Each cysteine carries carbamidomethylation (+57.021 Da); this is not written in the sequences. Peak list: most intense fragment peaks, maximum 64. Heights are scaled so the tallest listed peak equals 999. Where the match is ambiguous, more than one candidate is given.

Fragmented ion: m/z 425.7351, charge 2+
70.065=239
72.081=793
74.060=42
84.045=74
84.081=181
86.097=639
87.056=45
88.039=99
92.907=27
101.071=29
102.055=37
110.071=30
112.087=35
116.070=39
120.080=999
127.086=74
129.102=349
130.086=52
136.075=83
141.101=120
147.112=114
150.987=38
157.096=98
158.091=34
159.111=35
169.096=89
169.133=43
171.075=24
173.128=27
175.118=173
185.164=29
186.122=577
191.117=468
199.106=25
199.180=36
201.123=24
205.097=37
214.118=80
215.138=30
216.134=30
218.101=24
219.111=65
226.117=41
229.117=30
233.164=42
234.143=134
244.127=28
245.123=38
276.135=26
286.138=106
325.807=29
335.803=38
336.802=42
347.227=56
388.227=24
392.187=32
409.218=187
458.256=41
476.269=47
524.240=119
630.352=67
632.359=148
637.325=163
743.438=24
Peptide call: AFGVELSK (99%)
Mods: none | Mass error: -4.7 ppm | Intensity explained: 61% | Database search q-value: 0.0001 | Species: Nitrospira moscoviensis | Observed mass: 849.456 Da
Peak annotations: imm(V) 72.08; imm(E-H2O) 84.05; imm(K-NH3) 84.08; imm(L/I) 86.10; imm(E) 102.06; imm(F) 120.08; y1-H2O 129.10; y1-NH3 130.09; y1 147.11; GV internal 157.10; LS-CO internal 173.13; a2 191.12; LS internal 201.12; FG internal 205.10; y2-H2O 216.13; b2 219.11; VE internal 229.12; y2 234.14; b3 276.14; GVE internal 286.14; y3 347.23; y4-H2O 458.26; y4 476.27; y6 632.36

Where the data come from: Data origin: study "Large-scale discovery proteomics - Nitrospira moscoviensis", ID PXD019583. Species of origin: Nitrospira moscoviensis. Recorded for this sample: run type: fraction series; strain: M-1; genome: NZ_CP011801.1; material: cells; medium: NOB mineral salts medium with nitrite; setting: membrane bioreactor, steady state; extract: soluble protein fraction, high pH reversed-phase fractionated; fraction: high pH fraction 4. Digested with trypsin. Analysis was carried out on Q Exactive.